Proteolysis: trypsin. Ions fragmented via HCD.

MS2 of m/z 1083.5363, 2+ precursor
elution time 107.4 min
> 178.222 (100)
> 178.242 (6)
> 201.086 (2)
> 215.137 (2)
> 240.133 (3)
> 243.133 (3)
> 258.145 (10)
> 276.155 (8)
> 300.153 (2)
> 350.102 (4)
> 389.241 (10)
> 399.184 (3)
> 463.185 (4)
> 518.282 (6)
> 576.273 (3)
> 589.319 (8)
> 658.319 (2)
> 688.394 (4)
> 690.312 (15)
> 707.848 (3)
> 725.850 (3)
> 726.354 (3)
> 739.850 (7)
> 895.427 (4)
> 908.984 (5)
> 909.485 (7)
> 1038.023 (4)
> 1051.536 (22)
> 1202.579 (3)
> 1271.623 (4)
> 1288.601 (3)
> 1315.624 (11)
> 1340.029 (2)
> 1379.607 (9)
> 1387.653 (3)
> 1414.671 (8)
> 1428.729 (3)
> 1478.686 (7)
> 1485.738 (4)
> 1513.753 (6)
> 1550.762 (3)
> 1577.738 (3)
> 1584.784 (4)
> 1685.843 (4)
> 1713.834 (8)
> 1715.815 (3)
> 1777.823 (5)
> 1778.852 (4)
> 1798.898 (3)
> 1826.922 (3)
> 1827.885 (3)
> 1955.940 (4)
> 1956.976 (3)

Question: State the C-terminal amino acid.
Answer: K, that is, lysine.

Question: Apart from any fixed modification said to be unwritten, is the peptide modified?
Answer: Reportable modification: yes; oxidation on M1.

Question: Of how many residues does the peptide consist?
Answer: It has 18 residues.

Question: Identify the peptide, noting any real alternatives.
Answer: M[Oxidation]SDLIYRPEEEVVAELEK
Conf.: 99%

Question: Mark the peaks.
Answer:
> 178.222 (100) ?
> 178.242 (6) ?
> 201.086 (2) ?
> 215.137 (2) ?
> 240.133 (3) ?
> 243.133 (3) ?
> 258.145 (10) y2-H2O
> 276.155 (8) y2
> 300.153 (2) internal VAE
> 350.102 (4) b3
> 389.241 (10) y3
> 399.184 (3) b4-CH4SO
> 463.185 (4) b4
> 518.282 (6) y4
> 576.273 (3) b5
> 589.319 (8) y5
> 658.319 (2) ?
> 688.394 (4) y6
> 690.312 (15) b11 2+
> 707.848 (3) ?
> 725.850 (3) ?
> 726.354 (3) ?
> 739.850 (7) b12 2+
> 895.427 (4) b7
> 908.984 (5) y15 2+
> 909.485 (7) y15 2+ iso1
> 1038.023 (4) ?
> 1051.536 (22) p-CH4SO 2+
> 1202.579 (3) ?
> 1271.623 (4) y11
> 1288.601 (3) ?
> 1315.624 (11) b11-CH4SO
> 1340.029 (2) ?
> 1379.607 (9) b11
> 1387.653 (3) ?
> 1414.671 (8) ?
> 1428.729 (3) ?
> 1478.686 (7) b12
> 1485.738 (4) ?
> 1513.753 (6) b13-CH4SO
> 1550.762 (3) ?
> 1577.738 (3) b13
> 1584.784 (4) b14-CH4SO
> 1685.843 (4) y14-H2O
> 1713.834 (8) b15-CH4SO
> 1715.815 (3) ?
> 1777.823 (5) b15
> 1778.852 (4) ?
> 1798.898 (3) ?
> 1826.922 (3) b16-CH4SO
> 1827.885 (3) ?
> 1955.940 (4) ?
> 1956.976 (3) ?

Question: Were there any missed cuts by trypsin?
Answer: None.

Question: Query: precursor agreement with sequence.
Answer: Taking 1083.5354 as the calculated m/z, the error equals +0.9 ppm.

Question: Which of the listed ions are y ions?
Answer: y2, y3, y4, y5, y6, y11 and y15.

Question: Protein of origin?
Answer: WD-40 repeat-containing protein MSI4 (MSI4, O22607), residues 478 to 495.